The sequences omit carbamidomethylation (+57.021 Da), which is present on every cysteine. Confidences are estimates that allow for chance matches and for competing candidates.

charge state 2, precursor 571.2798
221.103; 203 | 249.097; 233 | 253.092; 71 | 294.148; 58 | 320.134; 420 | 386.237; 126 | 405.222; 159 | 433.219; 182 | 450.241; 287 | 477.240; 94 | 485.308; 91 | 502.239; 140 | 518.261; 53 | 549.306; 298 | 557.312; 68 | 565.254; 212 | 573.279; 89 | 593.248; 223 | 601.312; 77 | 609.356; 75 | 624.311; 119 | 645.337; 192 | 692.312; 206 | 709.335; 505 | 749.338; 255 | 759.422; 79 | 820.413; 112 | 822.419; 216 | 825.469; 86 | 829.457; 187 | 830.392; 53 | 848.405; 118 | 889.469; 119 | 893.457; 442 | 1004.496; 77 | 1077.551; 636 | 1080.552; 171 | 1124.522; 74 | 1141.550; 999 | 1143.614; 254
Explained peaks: 221.103 = a2, 249.097 = b2, 294.148 = y2, 320.134 = b3, 386.237 = y4-CH4SO, 405.222 = a4, 433.219 = b4, 450.241 = y4, 485.308 = y5-CH4SO, 549.306 = y5, 565.254 = a5, 593.248 = b5, 645.337 = y6-CH4SO, 692.312 = b6, 709.335 = y6, 749.338 = b7, 820.413 = a8, 822.419 = y7, 829.457 = y8-CH4SO, 830.392 = b8-H2O, 848.405 = b8, 893.457 = y8, 1141.550 = precursor
Ranked matches:
1) [-17.0265]-QHALCVGVM[+15.9949]K, probability 0.99
Formula: C48H80N14O14S2
Calculated monoisotopic mass: 1140.5420 Da
Share of listed intensity explained: 72%
Cleavages seen: 7 of 9
Protein match: Malignant T-cell-amplified sequence 1 (Mcts1, Q9DB27)
Position in protein: 140-149
Species: Mus musculus
Order not fixed by the main ion series: Q1-H2, M9-K10

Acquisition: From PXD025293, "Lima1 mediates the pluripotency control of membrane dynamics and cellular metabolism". Species: Mus musculus. Peptides were produced with trypsin as the protease. The spectra were recorded on timsTOF Pro. Multiply charged fragments may be listed at their singly charged m/z, since the data were charge-deconvoluted.